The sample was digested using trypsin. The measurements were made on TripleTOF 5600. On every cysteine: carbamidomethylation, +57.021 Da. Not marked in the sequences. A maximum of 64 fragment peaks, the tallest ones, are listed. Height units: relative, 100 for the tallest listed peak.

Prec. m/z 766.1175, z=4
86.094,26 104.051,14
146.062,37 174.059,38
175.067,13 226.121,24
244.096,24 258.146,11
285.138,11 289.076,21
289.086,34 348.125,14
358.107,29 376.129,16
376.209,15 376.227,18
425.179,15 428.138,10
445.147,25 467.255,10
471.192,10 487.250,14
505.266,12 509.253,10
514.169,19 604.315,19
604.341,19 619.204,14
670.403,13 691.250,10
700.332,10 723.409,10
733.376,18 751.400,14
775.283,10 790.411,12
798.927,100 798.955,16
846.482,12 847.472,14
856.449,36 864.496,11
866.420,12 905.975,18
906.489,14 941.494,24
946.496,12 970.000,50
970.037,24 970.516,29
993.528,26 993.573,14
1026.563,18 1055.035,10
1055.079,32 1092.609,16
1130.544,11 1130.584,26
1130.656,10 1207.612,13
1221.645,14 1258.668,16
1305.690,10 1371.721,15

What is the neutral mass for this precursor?
The m/z less the proton mass (1.00728), all multiplied by 4, is 3060.441 Da.

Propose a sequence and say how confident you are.
(ac)-MDSSSSSSAAGLGAVDPQLQHFIEVETQK (almost certain, 99%)

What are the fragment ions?
y4	505.266
y5	604.341
y6	733.376
y8	993.528
y9	1130.584
y11	1371.721
y13^2	798.927
y14^2	856.449
y15^2	905.975
y15^3	604.315
y16^2	941.494
y17^2	970.000
y19^2	1055.035
b1	174.059
b2	289.086
y2-NH3	258.146
y4-H2O	487.250
y13-NH3^2	790.411
b3-H2O	358.107
b4-H2O	445.147
b6-H2O	619.204
a1	146.062
a3	348.125
PQ internal	226.121
HF internal	285.138
imm(L/I)	86.094
imm(M)	104.051

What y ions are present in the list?
y4, y5, y6, y8, y9, y11, y13, y14, y15, y16, y17 and y19.

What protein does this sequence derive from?
Mitochondrial import inner membrane translocase subunit Tim8 A (TIMM8A, O60220), residues 1 to 29.

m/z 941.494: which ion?
For m/z 941.494, the assignment is y16^2: the last 16 residues (AVDPQLQHFIEVETQK), charge 2+.